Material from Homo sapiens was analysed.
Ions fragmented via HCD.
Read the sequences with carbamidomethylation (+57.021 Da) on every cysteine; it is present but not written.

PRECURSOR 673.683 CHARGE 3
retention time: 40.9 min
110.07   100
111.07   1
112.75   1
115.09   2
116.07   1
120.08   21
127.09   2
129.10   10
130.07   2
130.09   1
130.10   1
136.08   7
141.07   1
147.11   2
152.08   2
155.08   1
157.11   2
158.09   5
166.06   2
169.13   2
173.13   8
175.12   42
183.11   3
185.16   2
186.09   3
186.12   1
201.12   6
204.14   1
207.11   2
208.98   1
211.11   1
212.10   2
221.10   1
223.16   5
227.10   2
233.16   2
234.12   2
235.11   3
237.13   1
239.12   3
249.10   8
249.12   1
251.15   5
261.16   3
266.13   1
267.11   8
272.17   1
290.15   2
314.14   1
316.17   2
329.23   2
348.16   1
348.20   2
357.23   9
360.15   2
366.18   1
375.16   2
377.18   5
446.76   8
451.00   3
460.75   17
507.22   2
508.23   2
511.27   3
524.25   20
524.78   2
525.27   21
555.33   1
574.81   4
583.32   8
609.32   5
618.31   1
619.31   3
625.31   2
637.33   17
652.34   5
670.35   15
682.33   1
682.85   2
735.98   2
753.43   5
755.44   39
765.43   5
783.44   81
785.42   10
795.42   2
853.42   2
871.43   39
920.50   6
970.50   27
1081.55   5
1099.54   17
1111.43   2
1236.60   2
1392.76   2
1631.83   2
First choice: SLRPESLHQ[Deamidated]VSFLFSDR
Match confidence: 99%
PTMs: deamidation on Q9; Elemental formula: C90H139N25O28; Share of listed intensity explained: 82%; Backbone bonds with an ion: 13 of 16
Peak annotations:
  110.07 imm(H)
  783.44 b7
  175.12 y1
  871.43 y7
  755.44 a7
  970.50 y8
  525.27 b9++
  120.08 imm(F)
  524.25 y4
  1099.54 y9
  460.75 b8++
  637.33 y5
  670.35 b6
  357.23 b3
  173.13 a2
  267.11 internal HQ[Deamidated]
  583.32 b5
  920.50 b8
  201.12 b2
  377.18 y3
  609.32 b11-H2O++
  251.15 internal LH
  765.43 b7-H2O
  223.16 internal LH-CO
  652.34 b6-H2O
  158.09 y1-NH3
  574.81 b10++
  235.11 internal SF
  239.12 internal HQ[Deamidated]-CO
  619.31 y5-H2O
  183.11 b2-H2O
  261.16 internal FL
  360.15 y3-NH3
  157.11 y1-H2O
  233.16 internal FL-CO
  1236.60 y10
  290.15 y2
  227.10 internal PE
  207.11 internal SF-CO
  329.23 a3
  507.22 y4-NH3
  682.85 b12-H2O++
  853.42 y7-H2O
  555.33 a5
  366.18 internal HQ[Deamidated]V